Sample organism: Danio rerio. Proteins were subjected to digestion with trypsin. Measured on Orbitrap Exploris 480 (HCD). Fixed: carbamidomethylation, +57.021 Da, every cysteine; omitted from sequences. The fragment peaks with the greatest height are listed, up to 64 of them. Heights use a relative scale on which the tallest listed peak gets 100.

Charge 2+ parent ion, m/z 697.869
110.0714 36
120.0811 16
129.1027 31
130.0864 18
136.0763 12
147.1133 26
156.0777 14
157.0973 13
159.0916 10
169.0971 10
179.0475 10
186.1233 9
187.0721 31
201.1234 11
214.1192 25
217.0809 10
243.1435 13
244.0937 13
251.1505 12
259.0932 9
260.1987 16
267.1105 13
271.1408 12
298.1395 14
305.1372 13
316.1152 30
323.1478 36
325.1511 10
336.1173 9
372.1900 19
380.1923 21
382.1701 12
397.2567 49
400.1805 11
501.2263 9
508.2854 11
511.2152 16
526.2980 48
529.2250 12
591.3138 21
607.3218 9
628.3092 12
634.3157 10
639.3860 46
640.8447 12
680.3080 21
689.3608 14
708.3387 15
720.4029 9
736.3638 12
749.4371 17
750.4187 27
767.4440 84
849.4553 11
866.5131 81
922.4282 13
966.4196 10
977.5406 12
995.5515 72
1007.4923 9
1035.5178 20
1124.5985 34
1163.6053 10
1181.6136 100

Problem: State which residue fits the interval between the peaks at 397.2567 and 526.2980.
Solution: For a gap of 129.0413, the match is glutamate (E), with residue mass 129.0426.

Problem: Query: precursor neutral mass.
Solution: Neutral mass = 2 × (m/z − 1.00728) = 1393.723 Da.

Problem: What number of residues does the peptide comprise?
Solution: 13 residues.

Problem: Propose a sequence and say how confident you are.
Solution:
1. GGVGEEVQIEHIK	high

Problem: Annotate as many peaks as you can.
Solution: H immonium (110.0714), y(1)-H2O (129.1027), y(1)-NH3 (130.0864), y(1) (147.1133), int GV (157.0973), a(3) (186.1233), int GE (187.0721), b(3) (214.1192), a(4) (243.1435), int HI (251.1505), int EE (259.0932), y(2) (260.1987), int EH (267.1105), b(4) (271.1408), int GEE (316.1152), a(5) (372.1900), int IEH (380.1923), b(5)-H2O (382.1701), y(3) (397.2567), b(5) (400.1805), y(4)-H2O (508.2854), b(6)-H2O (511.2152), y(4) (526.2980), b(6) (529.2250), y(10)^2+ (591.3138), y(5) (639.3860), y(11)^2+ (640.8447), precursor-NH3^2+ (689.3608), y(6)-H2O (749.4371), y(6)-NH3 (750.4187), y(6) (767.4440), y(7) (866.5131), y(8)-H2O (977.5406), y(8) (995.5515), y(9) (1124.5985), y(10)-H2O (1163.6053), y(10) (1181.6136)

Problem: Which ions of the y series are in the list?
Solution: y1, y2, y3, y4, y5, y6, y7, y8, y9, y10 and y11.